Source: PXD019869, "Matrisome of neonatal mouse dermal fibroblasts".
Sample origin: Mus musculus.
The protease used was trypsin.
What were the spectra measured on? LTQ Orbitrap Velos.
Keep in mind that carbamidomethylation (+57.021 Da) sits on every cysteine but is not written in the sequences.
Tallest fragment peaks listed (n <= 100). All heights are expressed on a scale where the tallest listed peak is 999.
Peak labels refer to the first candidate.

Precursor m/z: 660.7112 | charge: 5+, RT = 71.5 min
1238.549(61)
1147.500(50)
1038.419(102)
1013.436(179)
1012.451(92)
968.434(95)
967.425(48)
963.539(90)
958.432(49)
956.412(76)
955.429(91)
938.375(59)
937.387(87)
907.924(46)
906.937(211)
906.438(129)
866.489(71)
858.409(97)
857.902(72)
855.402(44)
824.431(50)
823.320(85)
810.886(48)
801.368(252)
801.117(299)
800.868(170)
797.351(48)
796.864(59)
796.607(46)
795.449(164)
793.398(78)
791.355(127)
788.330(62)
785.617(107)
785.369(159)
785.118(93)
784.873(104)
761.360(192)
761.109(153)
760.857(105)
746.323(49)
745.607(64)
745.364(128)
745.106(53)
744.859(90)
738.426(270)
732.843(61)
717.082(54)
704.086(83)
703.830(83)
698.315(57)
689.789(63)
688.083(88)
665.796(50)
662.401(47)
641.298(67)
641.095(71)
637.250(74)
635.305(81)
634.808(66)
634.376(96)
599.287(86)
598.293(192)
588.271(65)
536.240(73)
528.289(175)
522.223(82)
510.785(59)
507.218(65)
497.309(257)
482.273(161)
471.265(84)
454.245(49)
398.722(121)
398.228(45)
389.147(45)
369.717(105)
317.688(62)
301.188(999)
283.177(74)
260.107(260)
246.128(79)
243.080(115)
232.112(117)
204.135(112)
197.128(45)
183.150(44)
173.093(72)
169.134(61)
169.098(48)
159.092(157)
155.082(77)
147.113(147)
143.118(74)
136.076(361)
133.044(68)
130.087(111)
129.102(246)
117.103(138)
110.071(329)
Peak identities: 147.113 = y1 +K; 204.135 = y2 +G; 301.188 = y3 +P; 497.309 = y5 +PV; 317.688 = y6++ +H; 454.245 = y8++ +CI; 698.315 = y12++; 791.355 = y13++ +W; 855.402 = y14++ +K; 260.107 = b2 +VC; 665.796 = b10++; 967.425 = b22+++; 129.102 = y1-H2O; 130.087 = y1-NH3; 283.177 = y3-H2O; 232.112 = a2; 389.147 = int CLD; 110.071 = imm. H; 133.044 = imm. C(cam); 159.092 = imm. W
Top hit: VCLDIRM(ox)EHCFLKWDEDECIHPVPGK - very likely
Molecular formula: C143H219N39O43S4; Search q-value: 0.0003; Protein: Fibrillin-2 (Fbn2, Q61555); Protein's organism: Mus musculus; Precursor neutral mass: 3298.520 Da; Order not fixed by the main ion series: V1-C2, L3-C10, F11-L12, D15-E18, C19-I20